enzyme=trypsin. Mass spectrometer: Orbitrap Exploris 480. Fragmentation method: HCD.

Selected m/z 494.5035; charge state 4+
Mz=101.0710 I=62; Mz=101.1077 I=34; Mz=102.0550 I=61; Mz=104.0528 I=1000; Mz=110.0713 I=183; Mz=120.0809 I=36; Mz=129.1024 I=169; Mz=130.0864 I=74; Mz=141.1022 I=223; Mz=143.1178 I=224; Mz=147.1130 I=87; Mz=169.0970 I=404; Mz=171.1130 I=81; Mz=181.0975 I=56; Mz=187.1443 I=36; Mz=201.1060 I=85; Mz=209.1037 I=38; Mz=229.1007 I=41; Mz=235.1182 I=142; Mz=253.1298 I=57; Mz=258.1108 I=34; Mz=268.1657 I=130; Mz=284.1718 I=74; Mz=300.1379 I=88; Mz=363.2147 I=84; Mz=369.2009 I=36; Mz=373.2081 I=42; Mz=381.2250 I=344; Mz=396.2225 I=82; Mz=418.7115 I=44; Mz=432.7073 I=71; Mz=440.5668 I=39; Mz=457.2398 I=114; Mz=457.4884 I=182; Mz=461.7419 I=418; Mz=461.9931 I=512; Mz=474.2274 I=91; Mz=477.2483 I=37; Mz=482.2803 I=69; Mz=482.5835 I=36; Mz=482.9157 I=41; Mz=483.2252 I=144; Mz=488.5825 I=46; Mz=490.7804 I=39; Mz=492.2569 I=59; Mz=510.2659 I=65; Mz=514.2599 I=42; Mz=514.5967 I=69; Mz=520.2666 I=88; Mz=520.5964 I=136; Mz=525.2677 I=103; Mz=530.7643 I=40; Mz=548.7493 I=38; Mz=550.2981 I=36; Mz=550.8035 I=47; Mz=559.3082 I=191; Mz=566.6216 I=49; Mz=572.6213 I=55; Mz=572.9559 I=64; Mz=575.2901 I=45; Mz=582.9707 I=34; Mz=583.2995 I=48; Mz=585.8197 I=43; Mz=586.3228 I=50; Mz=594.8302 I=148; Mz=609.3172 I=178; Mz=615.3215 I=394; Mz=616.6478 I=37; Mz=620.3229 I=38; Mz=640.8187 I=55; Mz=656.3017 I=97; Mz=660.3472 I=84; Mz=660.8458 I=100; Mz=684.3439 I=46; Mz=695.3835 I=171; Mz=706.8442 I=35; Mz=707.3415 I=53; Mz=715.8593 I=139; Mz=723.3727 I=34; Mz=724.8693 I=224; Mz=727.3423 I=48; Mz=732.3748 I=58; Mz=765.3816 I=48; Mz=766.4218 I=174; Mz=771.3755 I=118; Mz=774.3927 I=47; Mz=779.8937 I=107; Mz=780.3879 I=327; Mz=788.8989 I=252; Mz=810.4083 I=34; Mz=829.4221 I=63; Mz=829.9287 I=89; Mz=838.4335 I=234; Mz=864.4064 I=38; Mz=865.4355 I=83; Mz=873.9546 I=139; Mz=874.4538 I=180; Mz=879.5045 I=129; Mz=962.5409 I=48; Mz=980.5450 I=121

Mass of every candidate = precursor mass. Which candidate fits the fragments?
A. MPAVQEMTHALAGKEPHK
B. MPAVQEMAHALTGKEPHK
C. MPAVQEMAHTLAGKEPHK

MPAVQEMAHTLAGKEPHK, choice C. Matched b and y ion counts: 21 for A, 22 for B and 24 for C.

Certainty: near certain
Identified fragments:
m/z 101.07: imm Q
m/z 101.11: imm K
m/z 102.06: imm E
m/z 104.05: imm M
m/z 110.07: imm H
m/z 129.10: y1-H2O
m/z 130.09: y1-NH3
m/z 141.10: int(PA-CO)
m/z 143.12: int(AV-CO)
m/z 147.11: y1
m/z 169.10: int(PA)
m/z 171.11: int(AV)
m/z 201.11: a2
m/z 209.10: int(AH)
m/z 229.10: b2
m/z 235.12: int(PH)
m/z 258.11: int(QE)
m/z 268.17: int(PAV)
m/z 284.17: y2
m/z 300.14: b3
m/z 363.21: y3-H2O
m/z 373.21: y10^3
m/z 381.23: y3
m/z 396.22: int(PAVQ)
m/z 440.57: y12^3
m/z 461.74: y17^4
m/z 461.99: y17^4 13C
m/z 490.78: y9^2
m/z 492.26: y4-H2O
m/z 510.27: y4
m/z 525.27: int(PAVQE)
m/z 548.75: b10^2
m/z 559.31: y10^2
m/z 582.97: y16^3
m/z 583.30: y16^3 13C
m/z 585.82: y11-H2O^2
m/z 586.32: y11-H2O^2 13C
m/z 594.83: y11^2
m/z 615.32: y17^3
m/z 656.30: b6
m/z 660.35: y12^2
m/z 660.85: y12^2 13C
m/z 695.38: y6
m/z 715.86: y13-H2O^2
m/z 724.87: y13^2
m/z 766.42: y7
m/z 779.89: y14-H2O^2
m/z 780.39: y14-NH3^2
m/z 788.90: y14^2
m/z 829.42: y15-H2O^2
m/z 829.93: y15-H2O^2 13C
m/z 838.43: y15^2
m/z 865.44: y16-NH3^2
m/z 873.95: y16^2
m/z 874.45: y16^2 13C
m/z 879.50: y8
m/z 962.54: y9-H2O
m/z 980.55: y9